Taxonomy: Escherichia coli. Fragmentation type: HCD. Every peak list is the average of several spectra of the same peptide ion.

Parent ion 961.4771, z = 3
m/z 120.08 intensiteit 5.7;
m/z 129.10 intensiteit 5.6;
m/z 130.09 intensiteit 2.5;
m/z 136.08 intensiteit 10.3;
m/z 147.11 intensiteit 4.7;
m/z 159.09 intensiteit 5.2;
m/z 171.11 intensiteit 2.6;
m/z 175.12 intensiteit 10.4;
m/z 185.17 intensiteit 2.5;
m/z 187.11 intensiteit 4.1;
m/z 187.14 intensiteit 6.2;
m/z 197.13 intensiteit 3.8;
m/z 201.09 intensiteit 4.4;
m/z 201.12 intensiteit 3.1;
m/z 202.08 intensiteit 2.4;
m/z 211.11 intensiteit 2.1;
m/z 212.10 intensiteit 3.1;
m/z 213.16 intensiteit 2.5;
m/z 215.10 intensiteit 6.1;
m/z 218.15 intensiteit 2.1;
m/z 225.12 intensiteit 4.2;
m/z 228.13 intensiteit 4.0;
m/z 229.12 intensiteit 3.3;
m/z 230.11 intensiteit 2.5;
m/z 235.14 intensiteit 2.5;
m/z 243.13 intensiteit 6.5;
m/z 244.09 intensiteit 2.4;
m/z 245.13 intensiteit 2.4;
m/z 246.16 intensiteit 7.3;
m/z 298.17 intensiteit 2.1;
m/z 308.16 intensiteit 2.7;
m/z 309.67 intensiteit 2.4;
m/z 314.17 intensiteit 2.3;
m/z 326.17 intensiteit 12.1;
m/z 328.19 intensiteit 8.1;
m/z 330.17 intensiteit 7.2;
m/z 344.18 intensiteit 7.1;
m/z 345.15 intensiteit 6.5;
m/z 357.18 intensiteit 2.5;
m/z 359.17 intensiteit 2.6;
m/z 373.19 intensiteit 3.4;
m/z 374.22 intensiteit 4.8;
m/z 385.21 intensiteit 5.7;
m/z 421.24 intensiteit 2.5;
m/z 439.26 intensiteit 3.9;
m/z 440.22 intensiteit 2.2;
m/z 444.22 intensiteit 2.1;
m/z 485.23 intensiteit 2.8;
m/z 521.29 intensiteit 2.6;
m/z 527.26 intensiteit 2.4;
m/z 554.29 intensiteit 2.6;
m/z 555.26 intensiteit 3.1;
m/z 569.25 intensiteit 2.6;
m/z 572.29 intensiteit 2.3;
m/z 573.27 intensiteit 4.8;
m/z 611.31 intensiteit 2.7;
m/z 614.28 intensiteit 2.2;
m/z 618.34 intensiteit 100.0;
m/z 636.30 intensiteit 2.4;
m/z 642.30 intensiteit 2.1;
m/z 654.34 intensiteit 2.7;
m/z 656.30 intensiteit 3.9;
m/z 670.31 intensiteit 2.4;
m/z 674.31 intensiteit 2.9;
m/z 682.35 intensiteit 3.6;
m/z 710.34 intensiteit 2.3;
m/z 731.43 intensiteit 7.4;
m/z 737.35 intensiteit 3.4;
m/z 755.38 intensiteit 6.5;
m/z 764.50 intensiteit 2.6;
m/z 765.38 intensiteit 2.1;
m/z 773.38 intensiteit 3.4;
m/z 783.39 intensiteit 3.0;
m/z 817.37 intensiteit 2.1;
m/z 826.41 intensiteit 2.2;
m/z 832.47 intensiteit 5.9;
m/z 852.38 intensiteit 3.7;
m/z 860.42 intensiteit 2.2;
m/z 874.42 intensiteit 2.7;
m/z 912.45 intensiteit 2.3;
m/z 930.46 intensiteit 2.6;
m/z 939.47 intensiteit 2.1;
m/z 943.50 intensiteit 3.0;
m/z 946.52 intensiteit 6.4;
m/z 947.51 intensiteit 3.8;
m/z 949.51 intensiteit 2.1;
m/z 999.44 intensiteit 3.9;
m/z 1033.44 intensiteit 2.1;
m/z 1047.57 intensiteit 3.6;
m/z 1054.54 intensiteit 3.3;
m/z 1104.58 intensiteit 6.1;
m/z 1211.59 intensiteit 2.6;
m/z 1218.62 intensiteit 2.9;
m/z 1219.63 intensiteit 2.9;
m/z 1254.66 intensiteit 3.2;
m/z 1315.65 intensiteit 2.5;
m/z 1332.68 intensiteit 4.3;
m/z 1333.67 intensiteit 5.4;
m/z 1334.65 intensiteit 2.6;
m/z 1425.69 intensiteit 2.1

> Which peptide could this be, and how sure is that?
ELTLDGATFSAETTLNNGTNTIPFQAR [almost certain]

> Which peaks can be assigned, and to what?
imm. F (120.08), y1 (175.12), int. AE (201.09), int. LD-CO (201.12), int. GAT-H2O (212.10), b2-H2O (225.12), int. LN (228.13), int. LD (229.12), int. GAT (230.11), b2 (243.13), int. DGA (244.09), int. PF (245.13), y2 (246.16), y5(2+) (309.67), b3-H2O (326.17), int. TLD (330.17), b3 (344.18), int. LDGA (357.18), int. PFQ (373.19), y3 (374.22), b4-H2O (439.26), int. PFQA (444.22), y4 (521.29), b5-H2O (554.29), b5 (572.29), b6-H2O (611.31), y5 (618.34), b7-H2O (682.35), y6 (731.43), y14-NH3(2+) (765.38), b8-H2O (783.39), y7 (832.47), b9-H2O (930.46), y8 (946.52), y8 13C (947.51), y9 (1047.57), y10 (1104.58), y11 (1218.62), y11 13C (1219.63), y12-NH3 (1315.65), y12 (1332.68), y12 13C (1333.67), y12 13C2 (1334.65)

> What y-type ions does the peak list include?
y1, y2, y3, y4, y5, y6, y7, y8, y9, y10, y11 and y12.